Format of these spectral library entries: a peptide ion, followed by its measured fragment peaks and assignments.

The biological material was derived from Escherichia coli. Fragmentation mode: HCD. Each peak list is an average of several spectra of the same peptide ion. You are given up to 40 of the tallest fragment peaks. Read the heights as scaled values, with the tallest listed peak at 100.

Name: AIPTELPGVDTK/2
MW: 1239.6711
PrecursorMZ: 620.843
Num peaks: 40
110.072 36
120.081 43
129.102 52 y1-H2O
130.086 12 y1-NH3
136.076 18
147.113 22 y1
155.081 14
156.077 33
157.133 47 a2
159.077 15
159.091 17
169.097 15
169.133 19
171.113 30
175.119 23
181.097 14
187.072 12
197.128 13
199.108 27
200.103 14
201.087 12
219.149 22
226.118 12
227.115 14
232.140 36
247.144 16
248.161 29 y2
301.187 31
310.139 21 internal PTE-H2O
328.150 34 internal PTE
347.168 17
363.188 13 y3
369.177 30 internal PGVD
528.782 38 y10++
576.237 16
616.330 100 y6
729.415 18 y7
858.454 19 y8
959.505 26 y9
1056.551 13 y10
Confidence: secure, 99%

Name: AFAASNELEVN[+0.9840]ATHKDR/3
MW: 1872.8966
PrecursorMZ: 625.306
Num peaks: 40
110.072 34 H immonium
120.081 68 F immonium
129.102 39
130.086 12
143.081 10 internal AA
143.118 16
147.113 23
157.133 32
169.134 9
171.113 17
175.119 27 y1
185.129 20
191.118 100 a2
201.124 15
219.113 60 b2
235.119 21
242.149 12
248.161 10
290.150 34 b3
298.175 10
316.175 10
331.125 10 internal SNE
421.709 12 y7++
592.304 12 y10++
616.333 54
727.385 28 y6
757.366 25 y13++
792.887 20 b15++
815.448 16
825.398 18
828.404 36 y15++
842.411 47 y7
916.491 10
937.401 21
941.479 24 y8
1015.527 10
1066.430 16
1070.519 16 y9
1112.607 13
1183.598 9 y10
Confidence: secure, 99%

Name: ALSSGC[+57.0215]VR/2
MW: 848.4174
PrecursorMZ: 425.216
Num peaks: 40
70.066 23
72.081 19 V immonium
74.061 6
84.045 7
84.081 24
86.097 100 L/I immonium
87.056 5
88.040 4
97.265 4
110.071 15
112.087 6 R-NH3 immonium
120.081 17
129.102 22
130.086 11
136.076 11
147.113 13
157.133 87 a2
158.092 4 y1-NH3
166.113 10
175.119 29 y1
177.102 34
183.149 8
185.128 26 b2
205.097 7
211.143 4
218.059 6 internal GC[+57.0215]
250.119 18
272.170 5
278.113 6
331.220 7
368.709 4
373.702 4
417.215 11
443.234 6
491.237 6 y4
519.286 6
532.305 7
556.319 6
578.272 6 y5
665.304 14 y6
Confidence: secure, 99%

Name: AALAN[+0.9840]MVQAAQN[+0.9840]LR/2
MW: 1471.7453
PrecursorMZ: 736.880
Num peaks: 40
110.072 8
129.102 26
136.076 17
143.081 15 b2
147.113 10
157.133 7
159.077 12 internal AN[+0.9840]-CO
159.092 10
173.092 9
175.119 18 y1
185.165 22
187.071 10 internal AN[+0.9840]
201.088 8
211.144 15
213.160 12
256.165 67 b3
270.181 14
288.203 100 y2
299.207 7 a4
327.202 12 b4
403.231 13 y3
531.290 8 y4
602.325 16 y5
607.264 9
609.336 34
673.363 24 y6
708.312 26
720.395 8
747.401 7
784.398 8 y7-NH3
801.421 38 y7
843.940 9
900.489 46 y8
987.522 10
990.483 9
1031.530 12 y9
1091.531 24
1146.557 57 y10
1217.593 28 y11
1261.638 17
Confidence: secure, 99%